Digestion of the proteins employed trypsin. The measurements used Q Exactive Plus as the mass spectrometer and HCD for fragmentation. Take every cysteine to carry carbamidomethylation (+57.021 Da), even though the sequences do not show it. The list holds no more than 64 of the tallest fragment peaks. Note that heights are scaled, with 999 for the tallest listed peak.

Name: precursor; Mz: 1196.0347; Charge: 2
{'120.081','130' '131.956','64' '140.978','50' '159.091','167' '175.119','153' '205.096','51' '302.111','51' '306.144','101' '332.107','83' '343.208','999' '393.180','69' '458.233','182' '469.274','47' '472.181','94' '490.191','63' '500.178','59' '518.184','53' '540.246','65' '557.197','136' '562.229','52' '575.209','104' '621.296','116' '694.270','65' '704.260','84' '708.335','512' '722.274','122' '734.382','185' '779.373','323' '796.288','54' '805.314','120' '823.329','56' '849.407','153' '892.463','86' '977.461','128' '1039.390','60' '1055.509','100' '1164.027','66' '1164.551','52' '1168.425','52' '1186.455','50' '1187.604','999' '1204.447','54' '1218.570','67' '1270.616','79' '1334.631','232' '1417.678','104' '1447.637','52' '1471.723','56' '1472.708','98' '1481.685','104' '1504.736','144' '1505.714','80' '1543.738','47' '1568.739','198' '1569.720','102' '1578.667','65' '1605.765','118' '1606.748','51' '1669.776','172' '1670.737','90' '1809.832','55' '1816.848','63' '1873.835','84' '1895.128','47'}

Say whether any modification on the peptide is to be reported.
Yep: oxidation on M10.

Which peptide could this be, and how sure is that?
#1 ESDWGFTSFM(ox)PLQDLYDPAR (prob. 99%)

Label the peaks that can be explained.
120.08 immonium F
159.09 immonium W
175.12 y1+
205.10 int(GF)
302.11 int(DW)
306.14 int(GFT)
332.11 b3+
343.21 y3+
458.23 y4+
490.19 a4+
500.18 b4-H2O+
518.18 b4+
557.20 b5-H2O+
575.21 b5+
621.30 y5+
704.26 b6-H2O+
722.27 b6+
734.38 y6+
805.31 b7-H2O+
823.33 b7+
849.41 y7+
977.46 y8+
1164.03 precursor-CH4SO++
1186.46 b10-H2O+
1187.60 y10+
1204.45 b10+
1334.63 y11+
1481.69 y12+
1504.74 y13-CH4SO+
1568.74 y13+
1669.78 y14+
1816.85 y15+

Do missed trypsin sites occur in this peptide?
No, none.